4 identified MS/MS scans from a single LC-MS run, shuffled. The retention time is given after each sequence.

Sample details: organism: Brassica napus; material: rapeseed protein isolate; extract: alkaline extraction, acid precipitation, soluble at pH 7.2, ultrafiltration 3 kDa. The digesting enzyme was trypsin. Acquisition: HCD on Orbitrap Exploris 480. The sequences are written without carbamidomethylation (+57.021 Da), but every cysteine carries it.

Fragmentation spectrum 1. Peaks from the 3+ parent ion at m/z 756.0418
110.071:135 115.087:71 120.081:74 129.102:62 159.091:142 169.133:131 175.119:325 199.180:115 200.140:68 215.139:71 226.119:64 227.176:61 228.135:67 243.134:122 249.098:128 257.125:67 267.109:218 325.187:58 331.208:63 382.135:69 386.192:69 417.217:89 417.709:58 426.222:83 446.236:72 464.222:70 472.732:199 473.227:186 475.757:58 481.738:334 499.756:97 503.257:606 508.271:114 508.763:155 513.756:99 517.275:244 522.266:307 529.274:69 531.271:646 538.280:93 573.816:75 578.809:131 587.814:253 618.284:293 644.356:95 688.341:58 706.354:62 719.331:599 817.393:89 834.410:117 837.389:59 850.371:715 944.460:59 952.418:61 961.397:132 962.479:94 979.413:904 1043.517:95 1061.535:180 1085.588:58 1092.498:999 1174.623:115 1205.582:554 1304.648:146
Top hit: EHDKPVQQVIIEMTDGGVDR
Confidence in the match: high
Peaks accounted for:
| m/z | ion |
|---|---|
| 1092.498 | y10 |
| 979.413 | y9 |
| 850.371 | y8 |
| 531.271 | b9^2+ |
| 503.257 | y5 |
| 719.331 | y7 |
| 1205.582 | y11 |
| 481.738 | b8^2+ |
| 175.119 | y1 |
| 522.266 | b9-H2O^2+ |
| 618.284 | y6 |
| 587.814 | b10^2+ |
| 267.109 | b2 |
| 472.732 | b8-H2O^2+ |
| 473.227 | b8-NH3^2+ |
| 1061.535 | b9 |
| 1304.648 | y12 |
| 110.071 | Imm-H |
| 961.397 | y9-H2O |
| 578.809 | b10-H2O^2+ |
| 249.098 | b2-H2O |
| 243.134 | int IE |
| 834.410 | b7 |
| 1174.623 | b10 |
| 199.180 | int II-CO |
| 1043.517 | b9-H2O |
| 644.356 | b11^2+ |
| 446.236 | y4 |
| 215.139 | int IE-CO |
| 382.135 | b3 |
| 200.140 | int VQ-CO |
| 257.125 | int QQ |
| 228.135 | int VQ |
| 706.354 | b6 |
| 227.176 | int II |
| 944.460 | b8-H2O |
| 325.187 | int PVQ |
| 417.709 | b7^2+ |
| 688.341 | b6-H2O |
RT: 49.2 min

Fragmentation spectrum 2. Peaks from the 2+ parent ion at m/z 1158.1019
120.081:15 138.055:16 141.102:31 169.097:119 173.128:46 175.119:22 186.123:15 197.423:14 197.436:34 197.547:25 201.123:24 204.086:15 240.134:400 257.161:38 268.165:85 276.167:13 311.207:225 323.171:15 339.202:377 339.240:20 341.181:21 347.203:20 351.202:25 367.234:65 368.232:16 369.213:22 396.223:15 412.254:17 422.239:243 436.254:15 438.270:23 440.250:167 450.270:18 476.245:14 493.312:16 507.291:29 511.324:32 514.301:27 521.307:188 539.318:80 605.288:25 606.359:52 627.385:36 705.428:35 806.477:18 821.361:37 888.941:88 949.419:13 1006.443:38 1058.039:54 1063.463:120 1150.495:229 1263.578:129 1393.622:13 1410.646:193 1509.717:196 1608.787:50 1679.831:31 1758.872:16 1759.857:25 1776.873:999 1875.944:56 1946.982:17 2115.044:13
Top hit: TVPAAVPAVVFLSGGQSEEEATR
Confidence in the match: high
Peaks accounted for:
| m/z | ion |
|---|---|
| 1776.873 | y17 |
| 240.134 | int PAA |
| 339.202 | int VPAA |
| 422.239 | b5-H2O |
| 1150.495 | y11 |
| 1509.717 | y14 |
| 1410.646 | y13 |
| 521.307 | b6-H2O |
| 440.250 | b5 |
| 1263.578 | y12 |
| 1063.463 | y10 |
| 169.097 | int PA |
| 888.941 | y17^2+ |
| 268.165 | int VPA |
| 539.318 | b6 |
| 367.234 | int VPAV |
| 1875.944 | y18 |
| 1058.039 | y21^2+ |
| 1608.787 | y15 |
| 173.128 | a2 |
| 1006.443 | y9 |
| 821.361 | y7 |
| 627.385 | int PAVVFL |
| 511.324 | a6 |
| 1679.831 | y16 |
| 141.102 | int PA-CO |
| 507.291 | int PAAVPA |
| 514.301 | int PAVVF |
| 605.288 | y5 |
| 351.202 | b4-H2O |
| 1759.857 | y17-NH3 |
| 201.123 | b2 |
| 369.213 | b4 |
| 175.119 | y1 |
| 347.203 | y3 |
| 806.477 | b9 |
| 1946.982 | y19 |
| 412.254 | a5 |
| 1758.872 | y17-H2O |
| 436.254 | int PAAVP |
| 120.081 | Imm-F |
| 476.245 | y4 |
| 1393.622 | y13-NH3 |
| 949.419 | y8 |
| 276.167 | y2 |
RT: 59.6 min

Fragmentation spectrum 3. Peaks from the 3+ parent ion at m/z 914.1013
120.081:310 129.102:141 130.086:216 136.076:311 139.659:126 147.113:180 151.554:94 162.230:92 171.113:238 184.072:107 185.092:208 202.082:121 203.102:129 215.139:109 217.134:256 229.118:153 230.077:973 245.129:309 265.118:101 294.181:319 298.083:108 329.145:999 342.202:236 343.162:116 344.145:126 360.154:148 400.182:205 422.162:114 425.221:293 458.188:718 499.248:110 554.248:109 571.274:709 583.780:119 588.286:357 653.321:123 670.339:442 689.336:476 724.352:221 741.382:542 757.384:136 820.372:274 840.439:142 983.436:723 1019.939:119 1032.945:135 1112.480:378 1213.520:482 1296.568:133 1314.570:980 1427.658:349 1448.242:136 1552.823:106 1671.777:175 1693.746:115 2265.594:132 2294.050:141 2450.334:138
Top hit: NDVELVAVNDPFITTEYMTYMFK
Confidence in the match: high
Peaks accounted for:
| m/z | ion |
|---|---|
| 329.145 | b3 |
| 1314.570 | y10 |
| 230.077 | b2 |
| 983.436 | y7 |
| 458.188 | b4 |
| 571.274 | b5 |
| 741.382 | b7 |
| 1213.520 | y9 |
| 689.336 | y5 |
| 670.339 | b6 |
| 1112.480 | y8 |
| 588.286 | y4 |
| 1427.658 | y11 |
| 294.181 | y2 |
| 136.076 | Imm-Y |
| 120.081 | Imm-F |
| 245.129 | int PF |
| 425.221 | y3 |
| 820.372 | y6 |
| 217.134 | int PF-CO |
| 171.113 | int VA |
| 342.202 | int VEL |
| 724.352 | b7-NH3 |
| 130.086 | y1-NH3 |
| 185.092 | int TT-H2O |
| 400.182 | int AVND |
| 147.113 | y1 |
| 1671.777 | y13 |
| 229.118 | int VE |
| 360.154 | int DPF |
| 840.439 | b8 |
| 129.102 | y1-H2O |
| 1296.568 | y10-H2O |
| 203.102 | int TT |
| 344.145 | int DVE |
| 202.082 | a2 |
| 554.248 | b5-NH3 |
| 215.139 | int IT |
| 265.118 | int TY |
RT: 69.6 min

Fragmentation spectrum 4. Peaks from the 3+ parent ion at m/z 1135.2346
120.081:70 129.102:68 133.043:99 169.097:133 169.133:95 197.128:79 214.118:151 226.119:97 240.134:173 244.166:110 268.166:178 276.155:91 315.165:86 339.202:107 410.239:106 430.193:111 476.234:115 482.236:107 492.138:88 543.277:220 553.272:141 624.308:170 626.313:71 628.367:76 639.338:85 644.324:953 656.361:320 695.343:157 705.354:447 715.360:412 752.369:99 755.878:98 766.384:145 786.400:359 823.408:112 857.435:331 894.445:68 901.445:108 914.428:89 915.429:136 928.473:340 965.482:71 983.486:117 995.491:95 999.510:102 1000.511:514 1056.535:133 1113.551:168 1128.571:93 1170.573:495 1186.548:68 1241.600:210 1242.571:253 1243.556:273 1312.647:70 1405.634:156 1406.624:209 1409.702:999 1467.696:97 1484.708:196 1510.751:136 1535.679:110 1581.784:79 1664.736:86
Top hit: NVTDLIMNVGAGGGGGAPVAAATPAAGGGAAAAAPAAEEK
Confidence in the match: high
Peaks accounted for:
| m/z | ion |
|---|---|
| 1409.702 | y17 |
| 644.324 | y6 |
| 1000.511 | b9 |
| 1170.573 | y14 |
| 705.354 | y17^2+ |
| 715.360 | y7 |
| 786.400 | y8 |
| 928.473 | y10 |
| 857.435 | y9 |
| 656.361 | b6 |
| 543.277 | b5 |
| 1241.600 | y15 |
| 1484.708 | b17 |
| 268.166 | int APV |
| 240.134 | int PAA |
| 1113.551 | y13 |
| 214.118 | b2 |
| 1510.751 | y18 |
| 169.097 | int AP |
| 1056.535 | y12 |
| 983.486 | b9-NH3 |
| 476.234 | y4 |
| 430.193 | b4 |
| 901.445 | b8 |
| 339.202 | int APVA |
| 410.239 | int PVAAA |
| 999.510 | y11 |
| 755.878 | y18^2+ |
| 1467.696 | b17-NH3 |
| 226.119 | int GAP |
| 169.133 | int PV-CO |
| 1128.571 | b11 |
| 276.155 | y2 |
| 315.165 | b3 |
| 639.338 | b6-NH3 |
| 197.128 | int PV |
| 628.367 | a6 |
| 626.313 | y6-H2O |
| 1312.647 | y16 |
| 129.102 | y1-H2O |
RT: 58.0 min